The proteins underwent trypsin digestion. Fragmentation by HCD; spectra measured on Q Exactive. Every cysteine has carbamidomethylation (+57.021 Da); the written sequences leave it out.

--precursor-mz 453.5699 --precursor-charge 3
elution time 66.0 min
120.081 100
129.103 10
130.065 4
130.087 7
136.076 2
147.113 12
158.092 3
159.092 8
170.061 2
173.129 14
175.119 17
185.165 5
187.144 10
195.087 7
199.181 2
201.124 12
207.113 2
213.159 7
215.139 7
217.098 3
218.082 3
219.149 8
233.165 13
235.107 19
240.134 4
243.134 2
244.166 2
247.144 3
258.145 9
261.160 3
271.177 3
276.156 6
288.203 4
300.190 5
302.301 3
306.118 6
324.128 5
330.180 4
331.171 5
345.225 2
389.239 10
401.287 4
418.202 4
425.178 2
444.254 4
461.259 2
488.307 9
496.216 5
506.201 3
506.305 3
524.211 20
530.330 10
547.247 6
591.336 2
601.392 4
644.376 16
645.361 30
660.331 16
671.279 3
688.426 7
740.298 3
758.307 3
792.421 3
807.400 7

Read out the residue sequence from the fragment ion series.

The 3+ precursor at m/z 453.5699 corresponds to a neutral mass of 1357.688 Da.

The y series goes from the C-terminus, and its starting value is water plus a proton (19.018):
y1 147.113: +128.095 = K
y2 276.156: +129.043 = E
y3 389.239: +113.083 = L/I
y4 488.307: +99.068 = V
y5 601.392: +113.085 = L/I
y6 688.426: +87.034 = S
Step from the last y ion to MH+: 670.27 = residues not identified by this step

b fragments, read from the N-terminus, starting with one proton (1.007):
b2 195.087: +194.080 = a gap (could be G + H, in either order)
b3 324.128: +129.041 = E
b5 524.211: +200.083 = a gap (could be A + E, in either order)
b6 671.279: +147.068 = F
b7 758.307: +87.028 = S

Sequence with mass gaps: [194.080 Da]E[200.083 Da]FSLVLEK. Each L may be isoleucine.

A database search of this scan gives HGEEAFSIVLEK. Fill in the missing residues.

194.080: HG, 194.080 by calculation
200.083: EA, 200.080 by calculation
Whole peptide: calculated 1357.688 Da, measured 1357.688.

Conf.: 99%
Assignments:
120.081,imm(F)
129.103,y1-H2O
130.087,y1-NH3
147.113,y1
173.129,int(SI-CO)
185.165,int(IV-CO)
195.087,b2
201.124,int(SI)
207.113,int(FS-CO)
213.159,int(IV)
215.139,int(LE-CO)
217.098,int(FS-H2O)
218.082,b4-H2O^2
235.107,int(FS)
243.134,int(LE)
258.145,y2-H2O
276.156,y2
300.190,int(SIV)
306.118,b3-H2O
324.128,b3
389.239,y3
488.307,y4
496.216,a5
506.201,b5-H2O
524.211,b5
601.392,y5
671.279,b6
688.426,y6
740.298,b7-H2O
758.307,b7